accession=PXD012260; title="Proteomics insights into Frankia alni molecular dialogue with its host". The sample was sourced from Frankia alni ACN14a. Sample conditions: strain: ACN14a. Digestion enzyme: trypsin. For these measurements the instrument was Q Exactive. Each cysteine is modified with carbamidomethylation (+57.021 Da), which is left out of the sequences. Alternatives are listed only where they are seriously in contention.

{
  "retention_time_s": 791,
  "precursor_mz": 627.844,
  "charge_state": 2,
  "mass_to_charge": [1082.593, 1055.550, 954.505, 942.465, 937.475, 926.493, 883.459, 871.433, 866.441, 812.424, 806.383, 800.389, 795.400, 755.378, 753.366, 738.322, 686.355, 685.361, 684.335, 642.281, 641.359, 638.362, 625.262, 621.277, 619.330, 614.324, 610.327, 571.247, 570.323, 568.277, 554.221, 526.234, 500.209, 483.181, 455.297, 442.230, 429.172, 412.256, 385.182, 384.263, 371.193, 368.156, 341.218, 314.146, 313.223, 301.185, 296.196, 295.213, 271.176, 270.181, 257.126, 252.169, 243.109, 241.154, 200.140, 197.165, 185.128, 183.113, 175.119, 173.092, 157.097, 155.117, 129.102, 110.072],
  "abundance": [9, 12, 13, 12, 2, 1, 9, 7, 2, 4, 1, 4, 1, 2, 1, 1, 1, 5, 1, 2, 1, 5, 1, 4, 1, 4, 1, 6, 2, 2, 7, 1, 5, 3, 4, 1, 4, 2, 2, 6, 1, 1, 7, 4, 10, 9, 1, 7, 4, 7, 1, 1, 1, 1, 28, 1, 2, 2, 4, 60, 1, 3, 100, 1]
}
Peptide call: AKLAADAGNAAKPG
Chance of being right: 0.99
Other contenders: none
Mods: none | Elemental formula: C53H91N17O18 | Matched intensity: 56% | Bonds covered: 10 of 13 | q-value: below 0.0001 | Protein: YbjN domain-containing protein (FRAAL0949, Q0RS50) | Species: Frankia alni | Order not shown by the fragments: A1-K2, G8-N9, P13-G14
Labelled peaks: y_2 = 173.092; y_3 = 301.185; y_7 = 614.324; y_8 = 685.361; y_9 = 800.389; y_10 = 871.433; y_11 = 942.465; y_12 = 1055.550; b_2 = 200.140; b_3 = 313.223; b_4 = 384.263; b_5 = 455.297; b_6 = 570.323; b_7 = 641.359; b_9 = 812.424; b_10 = 883.459; b_10^2+ = 442.230; b_11 = 954.505; b_12 = 1082.593; b_2-NH3 = 183.113; b_3-H2O = 295.213; b_3-NH3 = 296.196; b_9-NH3 = 795.400; b_10-NH3 = 866.441; b_11-NH3 = 937.475; prec-NH3^2+ = 619.330; internal LA = 185.128; internal AGN = 243.109; internal NAA = 257.126; internal AAK = 271.176; internal AGNA = 314.146; internal LAAD = 371.193